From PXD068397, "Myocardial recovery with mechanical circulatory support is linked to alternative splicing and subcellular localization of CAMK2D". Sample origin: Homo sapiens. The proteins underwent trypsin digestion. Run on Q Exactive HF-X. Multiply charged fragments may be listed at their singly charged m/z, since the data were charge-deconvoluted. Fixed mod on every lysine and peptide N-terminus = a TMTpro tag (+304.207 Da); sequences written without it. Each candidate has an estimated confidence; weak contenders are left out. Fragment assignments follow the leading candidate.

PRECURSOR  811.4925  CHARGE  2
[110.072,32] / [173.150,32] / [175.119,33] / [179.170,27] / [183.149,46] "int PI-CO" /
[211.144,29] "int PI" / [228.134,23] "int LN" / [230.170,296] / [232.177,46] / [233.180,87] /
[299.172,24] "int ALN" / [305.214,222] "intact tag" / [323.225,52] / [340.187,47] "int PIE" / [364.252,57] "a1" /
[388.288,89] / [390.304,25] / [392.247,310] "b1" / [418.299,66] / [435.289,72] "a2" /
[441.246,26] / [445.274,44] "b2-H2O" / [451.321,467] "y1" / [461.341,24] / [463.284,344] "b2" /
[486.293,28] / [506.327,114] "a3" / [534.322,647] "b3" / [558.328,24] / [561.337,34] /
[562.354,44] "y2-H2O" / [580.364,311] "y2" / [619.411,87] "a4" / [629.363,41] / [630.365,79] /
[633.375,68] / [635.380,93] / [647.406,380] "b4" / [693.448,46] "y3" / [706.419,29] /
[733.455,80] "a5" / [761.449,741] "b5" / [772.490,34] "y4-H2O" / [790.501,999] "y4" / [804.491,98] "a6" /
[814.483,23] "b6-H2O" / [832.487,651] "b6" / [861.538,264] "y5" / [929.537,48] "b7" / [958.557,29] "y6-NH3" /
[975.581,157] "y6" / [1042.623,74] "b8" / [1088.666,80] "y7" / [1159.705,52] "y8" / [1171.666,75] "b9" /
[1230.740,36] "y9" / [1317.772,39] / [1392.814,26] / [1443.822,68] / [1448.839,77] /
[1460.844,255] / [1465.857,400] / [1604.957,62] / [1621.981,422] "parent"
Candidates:
- SAALNAPIEK, confident
Mass error: +0.5 ppm; Matched intensity: 77%; Cleavages seen: 9 of 9; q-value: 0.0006; Protein match: Methylcrotonoyl-CoA carboxylase beta chain, mitochondrial (MCCC2, Q9HCC0); Protein's organism: Homo sapiens